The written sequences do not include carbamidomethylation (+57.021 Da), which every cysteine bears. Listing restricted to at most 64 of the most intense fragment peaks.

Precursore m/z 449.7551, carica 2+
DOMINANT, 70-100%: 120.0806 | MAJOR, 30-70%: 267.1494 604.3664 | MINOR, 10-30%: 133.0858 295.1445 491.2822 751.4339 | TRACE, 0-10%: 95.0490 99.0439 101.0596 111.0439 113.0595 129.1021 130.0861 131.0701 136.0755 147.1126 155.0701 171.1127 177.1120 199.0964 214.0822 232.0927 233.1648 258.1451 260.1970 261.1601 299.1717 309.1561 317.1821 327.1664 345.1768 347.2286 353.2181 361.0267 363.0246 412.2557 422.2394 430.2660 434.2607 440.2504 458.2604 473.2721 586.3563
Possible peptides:
* FFLGSSLK [confident, 99%]
Elemental formula: C44H67N9O11; Monoisotopic mass: 897.4960 Da; Mass error: -0.4 ppm; Matched intensity: 82%; Bond coverage: 7 of 7; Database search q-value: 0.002; Protein: Small ribosomal subunit protein uS5 (RpS2, P31009); Species: Drosophila melanogaster; Residues whose order the peaks leave open: none
Assigned peaks:
- imm. F, 120.0806
- y1-H2O, 129.1021
- y1-NH3, 130.0861
- y1, 147.1126
- int. LG, 171.1127
- int. GSS-H2O, 214.0822
- int. GSS, 232.0927
- int. FL-CO, 233.1648
- int. LGS, 258.1451
- y2, 260.1970
- int. FL, 261.1601
- a2, 267.1494
- b2, 295.1445
- int. LGSS, 345.1768
- y3, 347.2286
- y4, 434.2607
- y5-H2O, 473.2721
- y5, 491.2822
- y6-H2O, 586.3563
- y6, 604.3664
- y7, 751.4339

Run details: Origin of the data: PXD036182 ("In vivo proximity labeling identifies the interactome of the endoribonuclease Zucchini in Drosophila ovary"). Species: Drosophila melanogaster. The sample: material: ovary; extract: streptavidin-enriched biotinylated peptides. The protein sample was treated with trypsin for digestion. The instrument in this experiment was Orbitrap Eclipse; ions were fragmented by HCD.